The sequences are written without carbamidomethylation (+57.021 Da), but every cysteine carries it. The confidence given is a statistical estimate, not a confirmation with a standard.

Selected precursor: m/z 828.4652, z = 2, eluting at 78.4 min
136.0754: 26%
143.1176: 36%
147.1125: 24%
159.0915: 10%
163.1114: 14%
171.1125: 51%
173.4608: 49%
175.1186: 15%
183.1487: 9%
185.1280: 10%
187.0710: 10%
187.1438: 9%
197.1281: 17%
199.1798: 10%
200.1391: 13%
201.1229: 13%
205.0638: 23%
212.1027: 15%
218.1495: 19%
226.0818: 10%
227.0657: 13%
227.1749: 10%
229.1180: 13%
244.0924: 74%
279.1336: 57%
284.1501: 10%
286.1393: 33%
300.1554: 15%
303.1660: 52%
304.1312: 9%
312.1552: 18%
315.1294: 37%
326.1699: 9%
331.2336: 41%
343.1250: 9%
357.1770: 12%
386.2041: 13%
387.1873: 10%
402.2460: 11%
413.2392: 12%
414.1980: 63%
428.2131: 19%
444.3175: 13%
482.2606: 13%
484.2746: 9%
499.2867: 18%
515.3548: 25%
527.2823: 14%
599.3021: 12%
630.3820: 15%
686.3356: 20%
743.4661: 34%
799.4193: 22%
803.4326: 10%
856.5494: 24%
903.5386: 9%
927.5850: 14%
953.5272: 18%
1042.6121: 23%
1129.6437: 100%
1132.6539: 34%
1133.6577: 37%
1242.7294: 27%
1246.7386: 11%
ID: VADQISDAILDAILAK
Conf.: 0.99
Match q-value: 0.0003; Measured neutral mass: 1654.916 Da; Order not shown by the fragments: V1-A2
Interpreted peaks:
136.0754: 26% unassigned
143.1176: 36% a2
147.1125: 24% y1
159.0915: 10% unassigned
163.1114: 14% unassigned
171.1125: 51% b2
173.4608: 49% unassigned
175.1186: 15% unassigned
183.1487: 9% unassigned
185.1280: 10% unassigned
187.0710: 10% unassigned
187.1438: 9% unassigned
197.1281: 17% unassigned
199.1798: 10% unassigned
200.1391: 13% y2-H2O
201.1229: 13% y2-NH3
205.0638: 23% unassigned
212.1027: 15% unassigned
218.1495: 19% y2
226.0818: 10% unassigned
227.0657: 13% unassigned
227.1749: 10% unassigned
229.1180: 13% unassigned
244.0924: 74% unassigned
279.1336: 57% unassigned
284.1501: 10% unassigned
286.1393: 33% b3
300.1554: 15% int. DAI
303.1660: 52% unassigned
304.1312: 9% unassigned
312.1552: 18% unassigned
315.1294: 37% int. ADQ
326.1699: 9% unassigned
331.2336: 41% y3
343.1250: 9% unassigned
357.1770: 12% int. DQI
386.2041: 13% a4
387.1873: 10% int. ISDA
402.2460: 11% unassigned
413.2392: 12% int. DAIL
414.1980: 63% b4
428.2131: 19% int. ADQI
444.3175: 13% y4
482.2606: 13% unassigned
484.2746: 9% unassigned
499.2867: 18% a5
515.3548: 25% y5
527.2823: 14% b5
599.3021: 12% unassigned
630.3820: 15% y6
686.3356: 20% unassigned
743.4661: 34% y7
799.4193: 22% unassigned
803.4326: 10% unassigned
856.5494: 24% y8
903.5386: 9% unassigned
927.5850: 14% y9
953.5272: 18% unassigned
1042.6121: 23% y10
1129.6437: 100% y11
1132.6539: 34% unassigned
1133.6577: 37% unassigned
1242.7294: 27% y12
1246.7386: 11% unassigned

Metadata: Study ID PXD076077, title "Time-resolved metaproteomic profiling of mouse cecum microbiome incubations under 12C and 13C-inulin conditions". Mouse cecal microbial communities were incubated anaerobically in diluted medium with inulin, either unlabeled or uniformly 13C-labeled, to trace substrate assimilation into proteins by proteomic stable isotope probing. Samples were taken over a 24-hour time course (0–24 h) with biological replicates and analysed by label-free metaproteomics. Digestion: trypsin. Data were collected with HCD fragmentation on Orbitrap Fusion.